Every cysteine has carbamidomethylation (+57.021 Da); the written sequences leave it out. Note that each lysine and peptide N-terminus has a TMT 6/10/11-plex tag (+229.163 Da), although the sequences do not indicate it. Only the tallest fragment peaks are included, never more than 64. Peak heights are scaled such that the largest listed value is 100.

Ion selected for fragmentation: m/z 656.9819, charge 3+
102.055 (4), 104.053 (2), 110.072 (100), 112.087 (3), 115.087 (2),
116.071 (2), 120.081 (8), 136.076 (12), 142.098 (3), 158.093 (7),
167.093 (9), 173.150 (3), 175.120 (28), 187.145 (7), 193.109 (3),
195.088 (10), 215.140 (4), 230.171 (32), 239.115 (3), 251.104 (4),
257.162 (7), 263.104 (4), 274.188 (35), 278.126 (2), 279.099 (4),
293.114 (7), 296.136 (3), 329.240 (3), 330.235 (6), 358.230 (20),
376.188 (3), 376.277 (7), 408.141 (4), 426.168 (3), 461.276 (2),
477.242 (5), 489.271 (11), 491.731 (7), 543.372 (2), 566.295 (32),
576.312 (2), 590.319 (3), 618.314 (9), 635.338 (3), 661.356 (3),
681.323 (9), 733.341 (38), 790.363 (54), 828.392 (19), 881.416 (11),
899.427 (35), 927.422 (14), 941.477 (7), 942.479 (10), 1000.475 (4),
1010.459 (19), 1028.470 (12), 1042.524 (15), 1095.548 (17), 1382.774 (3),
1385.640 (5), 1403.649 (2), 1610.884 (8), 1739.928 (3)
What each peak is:
- 175.120: y1
- 274.188: y2
- 566.295: y4
- 681.323: y5
- 828.392: y6
- 941.477: y7
- 1042.524: y8
- 358.230: b1
- 489.271: b2
- 618.314: b3
- 733.341: b4
- 790.363: b5
- 927.422: b6
- 1028.470: b7
- 1403.649: b10
- 158.093: y1-17
- 257.162: y2-17
- 1010.459: b7-18
- 1385.640: b10-18
- 330.235: a1
- 461.276: a2
- 590.319: a3
- 899.427: a6
- 1000.475: a7
- 167.093: int. GH-28
- 187.145: int. TL-28
- 195.088: int. GH
- 215.140: int. TL
- 239.115: int. HT
- 251.104: int. DY-28
- 263.104: int. FD
- 278.126: int. GHT-18
- 279.099: int. DY
- 293.114: int. YE
- 296.136: int. GHT
- 376.188: int. LFD
- 408.141: int. DYE
- 426.168: int. FDY
- 102.055: imm. E
- 104.053: imm. M
- 110.072: imm. H
- 112.087: imm. R-17
- 120.081: imm. F
- 136.076: imm. Y
- 230.171: tag ion
Proposed peptide: QMEDGHTLFDYEVR
How sure: firm
Formula: C83[13C]4H130N21[15N]O28S
Mass error: -0.6 ppm
Backbone bonds with an ion: 12 of 13
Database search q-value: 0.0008
Protein match: E3 ubiquitin-protein ligase UHRF1 (UHRF1, Q96T88)
Protein positions: 51-64
Neutral mass: 1967.924 Da
Stretches of unproven order: Y11-E12

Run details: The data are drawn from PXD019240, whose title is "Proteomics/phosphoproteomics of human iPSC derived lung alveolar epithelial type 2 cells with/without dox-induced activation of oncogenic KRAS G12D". The analysed material came from Homo sapiens. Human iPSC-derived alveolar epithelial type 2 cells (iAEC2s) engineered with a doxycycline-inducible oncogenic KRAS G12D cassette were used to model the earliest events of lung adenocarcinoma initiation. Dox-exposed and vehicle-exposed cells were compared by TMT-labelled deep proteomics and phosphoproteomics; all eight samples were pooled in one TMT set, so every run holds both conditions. Experimental condition: strain: iPSC line with NKX2-1 GFP and SFTPC tdTomato reporters; material: iPSC-derived alveolar epithelial type 2 cells; genotype: doxycycline-inducible KRAS G12D in AAVS1; extract: whole proteome; tmt mix: doxycycline vs vehicle. The peptides come from proteins digested with trypsin. Source instrument: Q Exactive HF-X. Processing: isotope clusters collapsed and converted to charge 1; other peaks left as measured.